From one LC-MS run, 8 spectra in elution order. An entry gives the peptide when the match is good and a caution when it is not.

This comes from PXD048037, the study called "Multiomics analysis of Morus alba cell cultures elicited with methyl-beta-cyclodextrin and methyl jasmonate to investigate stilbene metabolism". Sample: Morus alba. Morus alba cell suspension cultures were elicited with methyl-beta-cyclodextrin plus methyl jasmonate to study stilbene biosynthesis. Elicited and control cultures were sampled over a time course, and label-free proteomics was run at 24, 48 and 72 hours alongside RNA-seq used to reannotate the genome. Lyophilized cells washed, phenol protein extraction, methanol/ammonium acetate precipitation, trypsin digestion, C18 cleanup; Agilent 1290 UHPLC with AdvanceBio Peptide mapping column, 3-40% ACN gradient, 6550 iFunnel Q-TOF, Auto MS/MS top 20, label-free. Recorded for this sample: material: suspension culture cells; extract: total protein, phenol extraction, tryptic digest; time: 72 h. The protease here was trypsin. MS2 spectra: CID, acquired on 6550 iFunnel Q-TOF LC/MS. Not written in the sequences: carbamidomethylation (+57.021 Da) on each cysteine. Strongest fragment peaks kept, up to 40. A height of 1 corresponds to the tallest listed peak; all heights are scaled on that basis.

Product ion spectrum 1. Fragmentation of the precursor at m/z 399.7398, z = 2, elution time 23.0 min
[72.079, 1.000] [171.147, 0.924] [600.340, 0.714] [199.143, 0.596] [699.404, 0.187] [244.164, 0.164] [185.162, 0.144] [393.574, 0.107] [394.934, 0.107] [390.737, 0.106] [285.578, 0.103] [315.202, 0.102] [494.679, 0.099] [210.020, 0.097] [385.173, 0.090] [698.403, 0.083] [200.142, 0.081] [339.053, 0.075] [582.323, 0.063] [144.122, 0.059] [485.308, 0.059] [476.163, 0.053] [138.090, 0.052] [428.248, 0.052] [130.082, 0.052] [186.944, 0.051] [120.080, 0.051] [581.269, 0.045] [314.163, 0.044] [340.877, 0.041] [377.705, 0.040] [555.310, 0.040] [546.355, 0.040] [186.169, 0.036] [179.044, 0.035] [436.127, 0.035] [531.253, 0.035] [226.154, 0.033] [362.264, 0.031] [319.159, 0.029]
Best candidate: VVDGLAPK
Match probability: 98%
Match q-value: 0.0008; Residues whose order the peaks leave open: G4-L5, P7-K8
Interpreted peaks: y2 = 244.164, y3 = 315.202, y5 = 485.308, y6 = 600.340, y7 = 699.404, b2 = 199.143, b6 = 555.310, y2-H2O = 226.154, y6-H2O = 582.323, a2 = 171.147, precursor-H2O^2 = 390.737, V immonium = 72.079

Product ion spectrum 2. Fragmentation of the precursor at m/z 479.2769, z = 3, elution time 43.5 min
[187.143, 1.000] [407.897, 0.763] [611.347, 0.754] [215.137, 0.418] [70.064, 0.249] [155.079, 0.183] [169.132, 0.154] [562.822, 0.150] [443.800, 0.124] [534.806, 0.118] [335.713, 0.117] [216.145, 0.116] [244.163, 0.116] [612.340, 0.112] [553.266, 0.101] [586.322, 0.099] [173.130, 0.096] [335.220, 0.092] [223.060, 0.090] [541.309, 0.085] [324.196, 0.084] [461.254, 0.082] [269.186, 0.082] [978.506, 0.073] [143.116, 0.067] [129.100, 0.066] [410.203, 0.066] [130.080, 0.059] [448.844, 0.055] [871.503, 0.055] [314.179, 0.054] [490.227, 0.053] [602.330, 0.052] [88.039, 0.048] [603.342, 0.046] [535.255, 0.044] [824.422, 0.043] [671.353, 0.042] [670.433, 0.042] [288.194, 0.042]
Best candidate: TLPGPVSDPSKLPK
Match probability: 90%
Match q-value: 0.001; Residues whose order the peaks leave open: T1-L2, G4-V6, S7-D8, P9-L12, P13-K14
Interpreted peaks: y2 = 244.163, y6^2 = 335.220, y8 = 871.503, y11^2 = 562.822, y12^2 = 611.347, b2 = 215.137, y12-H2O^2 = 602.330, a2 = 187.143, int(PGPVSD) = 553.266, P immonium = 70.064, D immonium = 88.039

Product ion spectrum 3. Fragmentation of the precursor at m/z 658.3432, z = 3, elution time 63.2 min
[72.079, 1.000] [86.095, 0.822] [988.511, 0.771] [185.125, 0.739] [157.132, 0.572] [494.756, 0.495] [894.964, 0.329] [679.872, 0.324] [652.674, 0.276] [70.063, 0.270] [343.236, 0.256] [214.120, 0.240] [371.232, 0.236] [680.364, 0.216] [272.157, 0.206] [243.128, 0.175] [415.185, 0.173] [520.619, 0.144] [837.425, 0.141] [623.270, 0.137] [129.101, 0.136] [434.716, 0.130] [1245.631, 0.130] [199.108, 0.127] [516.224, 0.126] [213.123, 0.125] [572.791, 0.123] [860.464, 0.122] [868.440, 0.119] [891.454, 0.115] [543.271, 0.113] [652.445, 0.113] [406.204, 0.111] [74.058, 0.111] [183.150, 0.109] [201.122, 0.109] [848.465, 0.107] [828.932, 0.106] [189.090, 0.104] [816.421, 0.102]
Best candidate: ALDDTVITGVPTTIEYHK
Match probability: 90%
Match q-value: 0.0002; Residues whose order the peaks leave open: A1-L2, T8-V10, T12-K18
Interpreted peaks: y7 = 891.454, y8 = 988.511, y8^2 = 494.756, y11 = 1245.631, y12^2 = 679.872, y15^2 = 837.425, y16^2 = 894.964, b2 = 185.125, b4 = 415.185, b5 = 516.224, y1-H2O = 129.101, y15-NH3^2 = 828.932, b9-H2O = 868.440, a2 = 157.132, a3 = 272.157, precursor-NH3^3 = 652.674, int(PT) = 199.108, int(TV) = 201.122, P immonium = 70.063, V immonium = 72.079, L/I immonium = 86.095

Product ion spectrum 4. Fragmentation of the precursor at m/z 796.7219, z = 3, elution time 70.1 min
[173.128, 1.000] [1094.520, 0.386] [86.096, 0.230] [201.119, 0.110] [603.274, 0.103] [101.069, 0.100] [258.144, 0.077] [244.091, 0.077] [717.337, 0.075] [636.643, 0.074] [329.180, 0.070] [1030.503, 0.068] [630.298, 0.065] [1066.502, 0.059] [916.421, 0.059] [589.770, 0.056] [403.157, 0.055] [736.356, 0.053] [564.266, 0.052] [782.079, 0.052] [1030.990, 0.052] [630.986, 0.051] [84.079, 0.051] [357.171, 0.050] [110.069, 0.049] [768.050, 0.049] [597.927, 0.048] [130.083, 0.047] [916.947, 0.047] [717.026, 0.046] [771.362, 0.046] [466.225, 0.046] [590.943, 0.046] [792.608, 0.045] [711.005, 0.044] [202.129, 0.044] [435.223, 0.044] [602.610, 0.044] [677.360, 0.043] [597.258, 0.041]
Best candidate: SLGADLSIDYTKENFEELSEK
Match probability: 60%
Also possible: other (40%)
Interpreted peaks: y15^2 = 916.421, y17^2 = 1030.503, y18^3 = 711.005, y19^2 = 1094.520, b3 = 258.144, b4 = 329.180, y6-NH3 = 717.337, a2 = 173.128, int(EN) = 244.091, L/I immonium = 86.096

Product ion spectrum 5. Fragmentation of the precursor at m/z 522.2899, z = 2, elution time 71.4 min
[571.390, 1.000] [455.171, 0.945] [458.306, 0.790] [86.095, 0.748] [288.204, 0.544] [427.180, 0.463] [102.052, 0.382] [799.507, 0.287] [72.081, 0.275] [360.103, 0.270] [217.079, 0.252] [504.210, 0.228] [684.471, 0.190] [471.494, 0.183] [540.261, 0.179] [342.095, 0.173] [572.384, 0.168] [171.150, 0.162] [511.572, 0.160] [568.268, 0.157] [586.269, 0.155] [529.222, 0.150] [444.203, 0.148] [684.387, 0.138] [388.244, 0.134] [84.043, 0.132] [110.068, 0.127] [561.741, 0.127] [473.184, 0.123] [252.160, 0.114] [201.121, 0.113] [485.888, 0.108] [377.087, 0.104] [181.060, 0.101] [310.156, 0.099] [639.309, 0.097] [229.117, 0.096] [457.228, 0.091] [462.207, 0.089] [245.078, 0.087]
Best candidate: EDDILGILR
Match probability: 80%
Also possible: DEDILGILR (15%)
Interpreted peaks (first sequence): y2 = 288.204, y4 = 458.306, y5 = 571.390, y6 = 684.471, y7 = 799.507, b2 = 245.078, b3 = 360.103, b4 = 473.184, b5 = 586.269, b3-H2O = 342.095, b4-H2O = 455.171, b5-H2O = 568.268, a2 = 217.079, int(DI-CO) = 201.121, int(DI) = 229.117, int(DDIL) = 457.228, E-H2O immonium = 84.043, L/I immonium = 86.095

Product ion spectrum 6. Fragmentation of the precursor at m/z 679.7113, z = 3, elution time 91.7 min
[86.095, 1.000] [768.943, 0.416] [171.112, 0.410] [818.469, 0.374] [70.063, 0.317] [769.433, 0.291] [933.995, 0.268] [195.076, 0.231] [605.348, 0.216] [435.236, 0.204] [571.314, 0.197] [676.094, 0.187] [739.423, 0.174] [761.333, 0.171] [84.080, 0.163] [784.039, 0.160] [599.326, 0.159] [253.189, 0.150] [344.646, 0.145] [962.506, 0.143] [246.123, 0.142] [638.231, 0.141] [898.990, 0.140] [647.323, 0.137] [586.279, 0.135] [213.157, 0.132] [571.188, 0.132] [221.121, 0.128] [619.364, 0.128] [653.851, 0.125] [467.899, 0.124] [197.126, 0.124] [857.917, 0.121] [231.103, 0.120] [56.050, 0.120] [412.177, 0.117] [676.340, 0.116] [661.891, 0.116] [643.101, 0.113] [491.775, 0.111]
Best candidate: LGACVDVLGGLIHIGIGSSAK
Match probability: 90%
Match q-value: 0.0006; Residues whose order the peaks leave open: D6-V7, G9-I12, H13-K21
Interpreted peaks: y9^2 = 435.236, y13^2 = 605.348, y14^2 = 661.891, y16^2 = 768.943, y17^2 = 818.469, y18^3 = 599.326, y19^2 = 933.995, y20^2 = 962.506, b2 = 171.112, K-NH3 immonium = 84.080, L/I immonium = 86.095

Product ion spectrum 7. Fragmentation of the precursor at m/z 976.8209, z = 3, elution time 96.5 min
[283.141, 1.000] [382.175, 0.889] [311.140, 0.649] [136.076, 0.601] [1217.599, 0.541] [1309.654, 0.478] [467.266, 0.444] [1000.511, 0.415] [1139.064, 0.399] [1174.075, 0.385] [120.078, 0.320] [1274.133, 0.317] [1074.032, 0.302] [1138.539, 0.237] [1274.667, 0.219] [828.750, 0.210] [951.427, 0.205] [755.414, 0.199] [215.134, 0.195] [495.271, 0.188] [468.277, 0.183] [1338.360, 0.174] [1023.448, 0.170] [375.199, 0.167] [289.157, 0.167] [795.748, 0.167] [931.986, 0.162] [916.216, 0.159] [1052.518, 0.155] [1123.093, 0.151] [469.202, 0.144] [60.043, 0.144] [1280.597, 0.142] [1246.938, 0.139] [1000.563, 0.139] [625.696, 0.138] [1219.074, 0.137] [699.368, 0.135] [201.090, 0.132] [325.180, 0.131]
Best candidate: FYAISAEFPEFSNKDNTLVFQFSVK
Match probability: 90%
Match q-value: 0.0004; Residues whose order the peaks leave open: F1-Y2, A6-E7, P9-V19, F20-K25
Interpreted peaks: y6 = 755.414, y17^2 = 1000.511, y18^2 = 1074.032, y20^2 = 1174.075, y21^2 = 1217.599, y22^2 = 1274.133, y23^2 = 1309.654, b2 = 311.140, b3 = 382.175, a2 = 283.141, int(VFQ) = 375.199, S immonium = 60.043, F immonium = 120.078, Y immonium = 136.076

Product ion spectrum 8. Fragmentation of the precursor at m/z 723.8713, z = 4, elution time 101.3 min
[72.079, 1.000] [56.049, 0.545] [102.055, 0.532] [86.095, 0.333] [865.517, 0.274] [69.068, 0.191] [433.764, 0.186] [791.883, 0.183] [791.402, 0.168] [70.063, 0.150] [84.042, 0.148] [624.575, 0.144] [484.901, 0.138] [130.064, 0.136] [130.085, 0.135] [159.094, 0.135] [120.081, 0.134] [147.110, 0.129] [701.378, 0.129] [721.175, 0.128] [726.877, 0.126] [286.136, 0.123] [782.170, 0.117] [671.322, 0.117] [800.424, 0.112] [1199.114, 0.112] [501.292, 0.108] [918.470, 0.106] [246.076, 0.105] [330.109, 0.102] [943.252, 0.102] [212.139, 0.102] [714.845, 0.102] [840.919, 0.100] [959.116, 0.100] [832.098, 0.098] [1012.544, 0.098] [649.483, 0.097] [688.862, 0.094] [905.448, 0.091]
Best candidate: VDVDELKPVAAEWEVEAM[Oxidation]PTFLFLK
Match probability: 90%
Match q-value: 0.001; Residues whose order the peaks leave open: V1-L6, K7-W13, P19-L24
Interpreted peaks: y1 = 147.110, y7 = 865.517, y8 = 1012.544, b6 = 671.322, b13^2 = 726.877, b14^2 = 791.402, b15^2 = 840.919, b16^2 = 905.448, y1-NH3 = 130.085, P immonium = 70.063, V immonium = 72.079, L/I immonium = 86.095, E immonium = 102.055, F immonium = 120.081, W immonium = 159.094